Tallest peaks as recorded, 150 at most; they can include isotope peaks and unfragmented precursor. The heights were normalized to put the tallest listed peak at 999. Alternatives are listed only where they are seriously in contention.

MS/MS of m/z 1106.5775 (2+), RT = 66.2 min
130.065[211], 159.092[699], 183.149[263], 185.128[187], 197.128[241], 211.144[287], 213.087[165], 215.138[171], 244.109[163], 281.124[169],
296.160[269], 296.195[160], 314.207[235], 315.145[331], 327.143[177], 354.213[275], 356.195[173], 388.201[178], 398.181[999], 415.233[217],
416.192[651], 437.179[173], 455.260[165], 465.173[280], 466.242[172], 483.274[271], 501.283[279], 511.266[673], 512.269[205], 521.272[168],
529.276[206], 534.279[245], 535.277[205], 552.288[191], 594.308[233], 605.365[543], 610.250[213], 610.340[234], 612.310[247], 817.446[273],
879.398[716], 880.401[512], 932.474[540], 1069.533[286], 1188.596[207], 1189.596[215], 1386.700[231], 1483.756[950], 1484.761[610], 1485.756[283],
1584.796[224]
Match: AGWTIVTPPTPVIPDDHPLW
Certainty: confident, 99%
PTMs: none | Theoretical neutral mass: 2211.1364 Da | Matched intensity: 72% | Bond coverage: 10 of 19 | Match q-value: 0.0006 | Organism: Mus musculus | Precursor neutral mass: 2211.140 Da | Cleavage: one end was not made by the enzyme | Order not fixed by the main ion series: A1-W3, P9-T10, P11-I13, P14-D16, P18-W20
Explained peaks: 415.233 is y3; 552.288 is y4; 879.398 is y7; 1188.596 is y10; 1386.700 is y12; 1483.756 is y13; 1584.796 is y14; 315.145 is b3; 416.192 is b4; 529.276 is b5; 534.279 is y4-H2O; 398.181 is b4-H2O; 511.266 is b5-H2O; 501.283 is a5; 183.149 is int(IP-CO); 197.128 is int(PV); 211.144 is int(IP); 213.087 is int(PD); 215.138 is int(TI); 244.109 is int(GW); 296.160 is int(TPP); 296.195 is int(TIV-H2O); 314.207 is int(TIV); 465.173 is int(PDDH); 605.365 is int(PPTPVI); 159.092 is immonium W; 512.269 is b5-H2O iso1; 880.401 is y7 iso1; 1189.596 is y10 iso1; 1484.761 is y13 iso1; 1485.756 is y13 iso2

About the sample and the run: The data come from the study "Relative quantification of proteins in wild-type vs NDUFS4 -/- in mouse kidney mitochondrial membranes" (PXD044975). organism=Mus musculus. Experimental condition: material: kidney mitochondrial membranes; genotype: Ndufs4 knockout (-/-); health: Leigh syndrome model; time: age 4-5 weeks. Proteins were digested with trypsin. Mass spectrometer Q Exactive HF, fragmentation HCD.